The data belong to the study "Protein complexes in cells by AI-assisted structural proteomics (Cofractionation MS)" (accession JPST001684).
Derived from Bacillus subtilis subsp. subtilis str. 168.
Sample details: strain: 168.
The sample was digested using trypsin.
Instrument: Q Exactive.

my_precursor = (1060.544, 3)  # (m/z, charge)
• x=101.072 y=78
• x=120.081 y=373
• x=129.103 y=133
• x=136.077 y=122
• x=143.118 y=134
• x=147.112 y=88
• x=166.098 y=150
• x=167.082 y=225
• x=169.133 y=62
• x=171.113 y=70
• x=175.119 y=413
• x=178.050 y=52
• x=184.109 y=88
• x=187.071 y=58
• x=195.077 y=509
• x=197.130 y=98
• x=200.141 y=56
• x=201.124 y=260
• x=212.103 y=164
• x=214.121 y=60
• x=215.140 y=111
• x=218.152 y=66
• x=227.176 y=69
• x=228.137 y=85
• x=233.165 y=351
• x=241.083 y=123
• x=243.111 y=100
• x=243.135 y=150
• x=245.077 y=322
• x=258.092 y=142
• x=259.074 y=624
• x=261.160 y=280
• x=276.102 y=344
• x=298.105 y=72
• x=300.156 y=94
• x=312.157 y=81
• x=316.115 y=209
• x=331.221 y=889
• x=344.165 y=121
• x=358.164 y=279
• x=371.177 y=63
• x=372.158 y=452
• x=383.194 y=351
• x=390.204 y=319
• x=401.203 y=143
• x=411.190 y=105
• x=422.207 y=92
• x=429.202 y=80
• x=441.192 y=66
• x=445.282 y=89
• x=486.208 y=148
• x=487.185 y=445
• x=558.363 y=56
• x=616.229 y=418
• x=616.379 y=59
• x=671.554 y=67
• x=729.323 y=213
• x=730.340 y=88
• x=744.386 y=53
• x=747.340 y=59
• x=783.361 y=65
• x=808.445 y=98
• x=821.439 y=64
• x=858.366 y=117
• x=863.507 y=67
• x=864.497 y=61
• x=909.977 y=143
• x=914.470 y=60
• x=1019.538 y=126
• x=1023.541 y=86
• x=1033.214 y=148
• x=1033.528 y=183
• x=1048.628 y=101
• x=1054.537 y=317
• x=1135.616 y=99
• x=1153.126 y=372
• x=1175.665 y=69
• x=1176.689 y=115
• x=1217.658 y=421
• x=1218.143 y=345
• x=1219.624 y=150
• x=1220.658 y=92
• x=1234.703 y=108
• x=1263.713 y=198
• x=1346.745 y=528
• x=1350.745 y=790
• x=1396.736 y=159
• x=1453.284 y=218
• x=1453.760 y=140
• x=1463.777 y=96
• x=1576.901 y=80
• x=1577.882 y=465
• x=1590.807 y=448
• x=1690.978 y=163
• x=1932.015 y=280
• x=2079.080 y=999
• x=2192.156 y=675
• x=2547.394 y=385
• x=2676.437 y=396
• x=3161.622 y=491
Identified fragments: y1+ = 175.119, y2+ = 331.221, y6+ = 821.439, y11+ = 1346.745, y13+ = 1590.807, y15++ = 909.977, y16+ = 1932.015, y17+ = 2079.080, y18+ = 2192.156, y19++ = 1153.126, y20++ = 1217.658, y21+ = 2547.394, y22+ = 2676.437, b2+ = 276.102, b2-CH4SO+ = 212.103, b2-H2O+ = 258.092, b2-NH3+ = 259.074, b3-H2O+ = 371.177, b3-NH3+ = 372.158, b4-H2O+ = 486.208, b4-NH3+ = 487.185, b5-NH3+ = 616.229, b6-NH3+ = 729.323, b7-NH3+ = 858.366, a1+ = 101.072, p-H2O+++ = 1054.537, internal-GL-CO = 143.118, internal-GL = 171.113, internal-EL-CO = 215.140, internal-LI = 227.176, internal-IF-CO = 233.165, internal-EL = 243.135, internal-DE = 245.077, internal-IF = 261.160, internal-GLE = 300.156, internal-LDE = 358.164, internal-IFE = 390.204, imm(F) = 120.081
Candidate: QM[Oxidation]LDELELIFLLDEDGLEIIFEVDRR
P(correct): 99%
Calculated mass: 3178.6108 Da; Explained intensity: 58%; Bond coverage: 14 of 25; Taxon: Bacillus subtilis; Residues whose order the peaks leave open: Q1-M2, L3-D4, L12-D13, E14-D15, G16-I20, F21-D24